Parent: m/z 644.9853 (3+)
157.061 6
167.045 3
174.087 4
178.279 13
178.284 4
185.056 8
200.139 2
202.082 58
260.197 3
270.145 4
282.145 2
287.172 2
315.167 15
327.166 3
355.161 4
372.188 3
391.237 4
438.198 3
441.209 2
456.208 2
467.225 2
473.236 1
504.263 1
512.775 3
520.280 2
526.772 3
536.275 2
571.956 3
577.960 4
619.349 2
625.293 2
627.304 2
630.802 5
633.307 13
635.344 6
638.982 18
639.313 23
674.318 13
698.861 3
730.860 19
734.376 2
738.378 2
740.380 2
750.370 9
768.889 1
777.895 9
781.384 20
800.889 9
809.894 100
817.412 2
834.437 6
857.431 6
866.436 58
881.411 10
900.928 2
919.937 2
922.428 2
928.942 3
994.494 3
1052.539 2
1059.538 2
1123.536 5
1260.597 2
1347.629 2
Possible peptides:
1. SNLGTLSHELM[Oxidation]DVEMLK, probability 0.80
2. SNLGTLSHELMDVEM[Oxidation]LK, probability 0.20
Source protein: Uncharacterized protein YvlB (yvlB, O34628)
Location: 309-325
Observed mass: 1931.934 Da
Fragment ions for the first candidate:
157.061 6 ?
167.045 3 ?
174.087 4 a2
178.279 13 ?
178.284 4 ?
185.056 8 b2-NH3
200.139 2 ?
202.082 58 b2
260.197 3 y2
270.145 4 ?
282.145 2 ?
287.172 2 a3
315.167 15 b3
327.166 3 ?
355.161 4 b4-NH3
372.188 3 b4
391.237 4 y3
438.198 3 ?
441.209 2 y7 2+
456.208 2 b5-NH3
467.225 2 internal LSHE
473.236 1 b5
504.263 1 ?
512.775 3 ?
520.280 2 y4
526.772 3 b10 2+
536.275 2 ?
571.956 3 ?
577.960 4 y15 3+
619.349 2 y5
625.293 2 ?
627.304 2 ?
630.802 5 y10 2+
633.307 13 ?
635.344 6 ?
638.982 18 p-H2O 3+
639.313 23 p-NH3 3+
674.318 13 y11 2+
698.861 3 y12-CH4SO 2+
730.860 19 y12 2+
734.376 2 y6
738.378 2 ?
740.380 2 ?
750.370 9 ?
768.889 1 ?
777.895 9 y14-CH4SO 2+
781.384 20 y13 2+
800.889 9 y14-H2O 2+
809.894 100 y14 2+
817.412 2 y7-CH4SO
834.437 6 y15-CH4SO 2+
857.431 6 y15-H2O 2+
866.436 58 y15 2+
881.411 10 y7
900.928 2 ?
919.937 2 ?
922.428 2 b9-NH3
928.942 3 ?
994.494 3 y8
1052.539 2 b10
1059.538 2 y9-CH4SO
1123.536 5 y9
1260.597 2 y10
1347.629 2 y11

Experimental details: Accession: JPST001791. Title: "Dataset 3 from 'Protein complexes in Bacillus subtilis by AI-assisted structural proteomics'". Sample source (organism): Bacillus subtilis subsp. subtilis str. 168. The sample: strain: 168; material: cells, soluble proteome; treatment: in-cell crosslinking with DSSO; extract: crosslinked peptides enriched by cation exchange and size exclusion chromatography. Protein cleavage by trypsin. Instrument | Orbitrap Fusion Lumos.